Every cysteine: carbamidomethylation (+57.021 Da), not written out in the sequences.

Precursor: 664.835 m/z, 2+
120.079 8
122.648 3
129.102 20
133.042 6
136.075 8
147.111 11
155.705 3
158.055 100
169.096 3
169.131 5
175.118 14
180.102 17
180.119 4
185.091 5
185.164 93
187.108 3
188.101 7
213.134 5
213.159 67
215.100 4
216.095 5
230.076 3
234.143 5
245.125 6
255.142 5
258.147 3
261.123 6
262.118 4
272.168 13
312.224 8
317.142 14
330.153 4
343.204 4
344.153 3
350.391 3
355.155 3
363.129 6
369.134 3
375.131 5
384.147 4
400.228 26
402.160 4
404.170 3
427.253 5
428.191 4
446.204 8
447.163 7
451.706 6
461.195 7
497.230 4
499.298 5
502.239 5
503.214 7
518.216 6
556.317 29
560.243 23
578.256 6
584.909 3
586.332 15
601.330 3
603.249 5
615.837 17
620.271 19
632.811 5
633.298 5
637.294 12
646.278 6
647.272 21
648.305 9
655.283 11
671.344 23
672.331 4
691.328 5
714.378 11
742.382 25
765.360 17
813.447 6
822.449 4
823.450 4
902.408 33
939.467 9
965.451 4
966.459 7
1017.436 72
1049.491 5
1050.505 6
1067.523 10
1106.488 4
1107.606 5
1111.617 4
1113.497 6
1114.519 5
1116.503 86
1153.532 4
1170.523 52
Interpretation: VIVDCAN(+0.98)GVGAPR
Conf.: 99%
Mods: deamidation on N7 | Molecular formula: C55H93N17O19S | Matched intensity: 45% | Backbone bonds with an ion: 11 of 12 | Source protein: Phosphoacetylglucosamine mutase (pgm-3, Q19680) | Location: 218-230 | Organism: Caenorhabditis elegans
Interpreted peaks: y1 at 175.12, y2 at 272.17, y3 at 343.20, y4 at 400.23, y5 at 499.30, y6 at 556.32, y7 at 671.34, y8 at 742.38, y9 at 902.41, y9++ at 451.71, y10 at 1017.44, y11 at 1116.50, b2 at 213.16, b3 at 312.22, b4 at 427.25, y2-NH3 at 255.14, a2 at 185.16, int AP at 169.10, int VD-CO at 187.11, int VD at 215.10, int VDC at 375.13, Imm-C(cam) at 133.04

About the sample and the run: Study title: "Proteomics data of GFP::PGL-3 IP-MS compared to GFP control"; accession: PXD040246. The sample is from Caenorhabditis elegans. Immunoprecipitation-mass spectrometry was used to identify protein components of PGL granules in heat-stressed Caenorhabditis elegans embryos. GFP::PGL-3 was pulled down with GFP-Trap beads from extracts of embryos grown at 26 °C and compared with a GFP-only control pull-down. Recorded for this sample: material: embryos; treatment: heat stress (26 °C); extract: GFP-Trap immunoprecipitation. The protein sample was treated with trypsin for digestion. How were the spectra acquired? On Orbitrap Exploris 480, using HCD.